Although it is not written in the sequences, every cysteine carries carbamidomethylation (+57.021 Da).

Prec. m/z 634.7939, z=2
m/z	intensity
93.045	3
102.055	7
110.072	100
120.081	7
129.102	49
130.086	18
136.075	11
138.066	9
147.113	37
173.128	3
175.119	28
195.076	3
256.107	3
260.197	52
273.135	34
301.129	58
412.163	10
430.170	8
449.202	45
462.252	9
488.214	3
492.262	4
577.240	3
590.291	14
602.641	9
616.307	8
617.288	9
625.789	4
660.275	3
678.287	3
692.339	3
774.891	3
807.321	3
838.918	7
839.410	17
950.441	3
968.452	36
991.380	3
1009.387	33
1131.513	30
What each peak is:
mz,ion
102.055,immonium E
110.072,immonium H
120.081,immonium F
129.102,y1-H2O
130.086,y1-NH3
136.075,immonium Y
147.113,y1
260.197,y2
273.135,a2
301.129,b2
412.163,b3-H2O
430.170,b3
462.252,y4
577.240,b4
625.789,parent-H2O²⁺
660.275,b5-H2O
678.287,b5
692.339,y6
807.321,b6
839.410,y7
950.441,y8-H2O
968.452,y8
991.380,b8-H2O
1009.387,b8
1131.513,y9
Top candidate: HYEFTESDLK (prob. 99%)
PTMs: none
Formula: C57H81N13O20
Mass error: +0.9 ppm
Intensity explained: 78%
Backbone bonds with an ion: 8 of 9
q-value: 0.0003
Species: Nematostella vectensis
Observed mass: 1267.573 Da

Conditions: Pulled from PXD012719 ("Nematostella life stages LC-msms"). Taxon: Nematostella vectensis. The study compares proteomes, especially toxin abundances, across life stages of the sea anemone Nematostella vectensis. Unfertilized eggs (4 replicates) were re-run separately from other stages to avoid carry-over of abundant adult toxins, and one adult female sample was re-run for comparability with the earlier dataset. Enzyme: trypsin. Instrument for these spectra: Q Exactive. Note that fragments of known charge are reported as if singly charged.